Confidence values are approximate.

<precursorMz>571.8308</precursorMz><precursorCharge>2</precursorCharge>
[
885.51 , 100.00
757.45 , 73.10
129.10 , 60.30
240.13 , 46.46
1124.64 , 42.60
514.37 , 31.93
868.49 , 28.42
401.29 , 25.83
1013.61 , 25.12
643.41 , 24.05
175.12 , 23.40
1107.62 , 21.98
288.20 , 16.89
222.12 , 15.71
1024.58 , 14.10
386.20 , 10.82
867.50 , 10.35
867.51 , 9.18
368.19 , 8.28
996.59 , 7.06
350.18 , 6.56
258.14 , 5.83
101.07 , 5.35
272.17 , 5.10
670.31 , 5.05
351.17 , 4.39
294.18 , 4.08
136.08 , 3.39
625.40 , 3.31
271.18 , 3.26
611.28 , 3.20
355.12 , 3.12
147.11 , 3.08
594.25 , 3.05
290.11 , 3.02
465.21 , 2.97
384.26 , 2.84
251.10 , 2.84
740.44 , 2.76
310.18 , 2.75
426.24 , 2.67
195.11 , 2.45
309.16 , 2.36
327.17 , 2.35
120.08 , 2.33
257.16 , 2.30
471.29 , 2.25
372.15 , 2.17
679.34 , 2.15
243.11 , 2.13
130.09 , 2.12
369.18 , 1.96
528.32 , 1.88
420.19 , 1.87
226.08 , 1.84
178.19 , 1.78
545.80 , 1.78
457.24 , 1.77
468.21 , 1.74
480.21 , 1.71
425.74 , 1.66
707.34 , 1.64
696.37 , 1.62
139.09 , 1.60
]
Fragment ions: 175.12 is y(1), 288.20 is y(2), 401.29 is y(3), 514.37 is y(4), 643.41 is y(5), 757.45 is y(6), 885.51 is y(7), 1013.61 is y(8), 258.14 is b(2), 386.20 is b(3), 271.18 is y(2)-NH3, 384.26 is y(3)-NH3, 625.40 is y(5)-H2O, 867.50 is y(7)-H2O, 868.49 is y(7)-NH3, 996.59 is y(8)-NH3, 240.13 is b(2)-H2O, 368.19 is b(3)-H2O, 611.28 is b(5)-H2O, 243.11 is internal QN, 257.16 is internal KQ, 372.15 is internal QNE, 101.07 is Q immonium
Peptide call: EKQNEIILR
Probability: 0.99
Molecular formula: C49H87N15O16
Monoisotopic mass: 1141.6455 Da
Intensity explained: 64%
Neutral mass: 1141.647 Da
Residues whose order the peaks leave open: none

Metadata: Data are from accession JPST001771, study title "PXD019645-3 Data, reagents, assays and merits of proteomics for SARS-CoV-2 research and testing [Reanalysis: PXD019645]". Recorded for this sample: material: cells. The protein sample was treated with trypsin for digestion. The instrument in this experiment was Orbitrap Fusion Lumos.